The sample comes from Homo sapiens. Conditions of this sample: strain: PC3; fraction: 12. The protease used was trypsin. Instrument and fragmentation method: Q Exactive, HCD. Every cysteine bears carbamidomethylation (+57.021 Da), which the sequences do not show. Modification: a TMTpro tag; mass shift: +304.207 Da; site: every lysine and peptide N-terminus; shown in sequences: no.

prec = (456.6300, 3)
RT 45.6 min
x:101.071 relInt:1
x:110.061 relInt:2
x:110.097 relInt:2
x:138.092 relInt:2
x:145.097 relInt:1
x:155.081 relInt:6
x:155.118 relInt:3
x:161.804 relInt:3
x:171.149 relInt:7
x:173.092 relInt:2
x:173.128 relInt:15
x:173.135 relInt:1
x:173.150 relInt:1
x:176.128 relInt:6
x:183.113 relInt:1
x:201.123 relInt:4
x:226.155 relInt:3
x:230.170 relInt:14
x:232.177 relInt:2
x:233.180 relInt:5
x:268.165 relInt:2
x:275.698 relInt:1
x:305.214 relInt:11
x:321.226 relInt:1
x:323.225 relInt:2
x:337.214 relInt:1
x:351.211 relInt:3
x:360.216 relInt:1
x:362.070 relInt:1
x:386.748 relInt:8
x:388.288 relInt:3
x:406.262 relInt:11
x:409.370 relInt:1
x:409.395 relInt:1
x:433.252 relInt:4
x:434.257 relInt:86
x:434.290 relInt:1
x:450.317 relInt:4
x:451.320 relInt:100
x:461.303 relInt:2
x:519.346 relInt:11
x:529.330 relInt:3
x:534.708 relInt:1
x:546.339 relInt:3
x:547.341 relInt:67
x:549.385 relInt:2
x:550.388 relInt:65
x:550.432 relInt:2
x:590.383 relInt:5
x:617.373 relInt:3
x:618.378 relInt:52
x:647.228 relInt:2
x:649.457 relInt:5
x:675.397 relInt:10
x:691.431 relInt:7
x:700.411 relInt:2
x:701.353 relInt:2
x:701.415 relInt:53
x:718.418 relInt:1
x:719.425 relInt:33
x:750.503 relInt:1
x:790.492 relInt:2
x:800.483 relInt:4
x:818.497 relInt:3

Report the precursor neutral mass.
Evaluating 3 × (m/z − 1.00728) gives 1366.868 Da.

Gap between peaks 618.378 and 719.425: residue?
Measured gap 101.047 versus residue mass 101.048: a match to threonine (T).

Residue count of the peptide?
The peptide is 7 residues long.

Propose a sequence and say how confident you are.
{"EIATVVK": "99%"}

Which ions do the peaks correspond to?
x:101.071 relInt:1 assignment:unassigned
x:110.061 relInt:2 assignment:unassigned
x:110.097 relInt:2 assignment:unassigned
x:138.092 relInt:2 assignment:unassigned
x:145.097 relInt:1 assignment:internal-AT-CO
x:155.081 relInt:6 assignment:internal-AT-H2O
x:155.118 relInt:3 assignment:unassigned
x:161.804 relInt:3 assignment:unassigned
x:171.149 relInt:7 assignment:unassigned
x:173.092 relInt:2 assignment:internal-AT
x:173.128 relInt:15 assignment:internal-TV-CO
x:173.135 relInt:1 assignment:unassigned
x:173.150 relInt:1 assignment:unassigned
x:176.128 relInt:6 assignment:unassigned
x:183.113 relInt:1 assignment:internal-TV-H2O
x:201.123 relInt:4 assignment:internal-TV
x:226.155 relInt:3 assignment:unassigned
x:230.170 relInt:14 assignment:unassigned
x:232.177 relInt:2 assignment:unassigned
x:233.180 relInt:5 assignment:unassigned
x:268.165 relInt:2 assignment:unassigned
x:275.698 relInt:1 assignment:y2++
x:305.214 relInt:11 assignment:tag ion
x:321.226 relInt:1 assignment:unassigned
x:323.225 relInt:2 assignment:unassigned
x:337.214 relInt:1 assignment:unassigned
x:351.211 relInt:3 assignment:unassigned
x:360.216 relInt:1 assignment:unassigned
x:362.070 relInt:1 assignment:unassigned
x:386.748 relInt:8 assignment:unassigned
x:388.288 relInt:3 assignment:unassigned
x:406.262 relInt:11 assignment:a1
x:409.370 relInt:1 assignment:unassigned
x:409.395 relInt:1 assignment:unassigned
x:433.252 relInt:4 assignment:unassigned
x:434.257 relInt:86 assignment:b1
x:434.290 relInt:1 assignment:y1-NH3
x:450.317 relInt:4 assignment:unassigned
x:451.320 relInt:100 assignment:y1
x:461.303 relInt:2 assignment:unassigned
x:519.346 relInt:11 assignment:a2
x:529.330 relInt:3 assignment:b2-H2O
x:534.708 relInt:1 assignment:unassigned
x:546.339 relInt:3 assignment:unassigned
x:547.341 relInt:67 assignment:b2
x:549.385 relInt:2 assignment:unassigned
x:550.388 relInt:65 assignment:y2
x:550.432 relInt:2 assignment:unassigned
x:590.383 relInt:5 assignment:a3
x:617.373 relInt:3 assignment:unassigned
x:618.378 relInt:52 assignment:b3
x:647.228 relInt:2 assignment:unassigned
x:649.457 relInt:5 assignment:y3
x:675.397 relInt:10 assignment:unassigned
x:691.431 relInt:7 assignment:a4
x:700.411 relInt:2 assignment:unassigned
x:701.353 relInt:2 assignment:unassigned
x:701.415 relInt:53 assignment:b4-H2O
x:718.418 relInt:1 assignment:unassigned
x:719.425 relInt:33 assignment:b4
x:750.503 relInt:1 assignment:y4
x:790.492 relInt:2 assignment:unassigned
x:800.483 relInt:4 assignment:b5-H2O
x:818.497 relInt:3 assignment:b5

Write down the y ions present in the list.
y1, y2, y3 and y4.